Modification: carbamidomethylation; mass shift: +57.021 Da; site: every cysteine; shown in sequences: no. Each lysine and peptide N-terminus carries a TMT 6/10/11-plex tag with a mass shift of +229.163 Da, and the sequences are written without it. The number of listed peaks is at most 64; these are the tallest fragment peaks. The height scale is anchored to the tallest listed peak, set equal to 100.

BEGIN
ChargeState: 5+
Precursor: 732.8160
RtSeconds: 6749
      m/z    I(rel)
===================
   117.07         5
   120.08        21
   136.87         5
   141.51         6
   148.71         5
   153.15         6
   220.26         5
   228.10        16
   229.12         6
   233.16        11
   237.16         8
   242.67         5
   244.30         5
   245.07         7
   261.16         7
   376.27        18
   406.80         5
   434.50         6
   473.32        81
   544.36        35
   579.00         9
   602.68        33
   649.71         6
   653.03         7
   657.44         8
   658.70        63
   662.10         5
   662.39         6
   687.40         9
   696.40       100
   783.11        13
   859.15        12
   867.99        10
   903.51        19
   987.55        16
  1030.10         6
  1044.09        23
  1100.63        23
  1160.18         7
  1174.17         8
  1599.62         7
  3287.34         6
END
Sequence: KAFEEAEKNAPAIIFIDELDAIAPK
How sure: high, 90%
Alternatives: -
PTMs: only the fixed ones | Formula: C158[13C]16H279N33[15N]4O47 | Mass error: -15.3 ppm | Source protein: Transitional endoplasmic reticulum ATPase (Vcp, Q01853) | Measured neutral mass: 3659.044 Da | Stretches of unproven order: K1-N9, P11-A12, I16-D17, E18-A21
Fragment annotation:
696.40: b13^3
473.32: y2
658.70: b12^3
544.36: y3
602.68: b10^3
1100.63: b14^2
1044.09: b13^2
120.08: imm F
903.51: b10^2
376.27: y1
987.55: b12^2
783.11: b15^3
859.15: b17^3
233.16: int IF-CO
867.99: b9^2
579.00: b9^3
1174.17: b15^2
237.16: y2^2
657.44: y4
245.07: int DE
261.16: int IF
229.12: int ID

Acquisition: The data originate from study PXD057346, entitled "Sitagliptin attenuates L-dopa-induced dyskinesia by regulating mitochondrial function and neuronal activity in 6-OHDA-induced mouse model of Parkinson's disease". The sample was obtained from Mus musculus. Sample conditions: run type: fraction series; material: striatum; mixed conditions: vehicle + L-dopa and sitagliptin + L-dopa; fraction: fraction 07. The peptides result from digestion with trypsin. MS2 spectra: HCD, acquired on Orbitrap Exploris 240.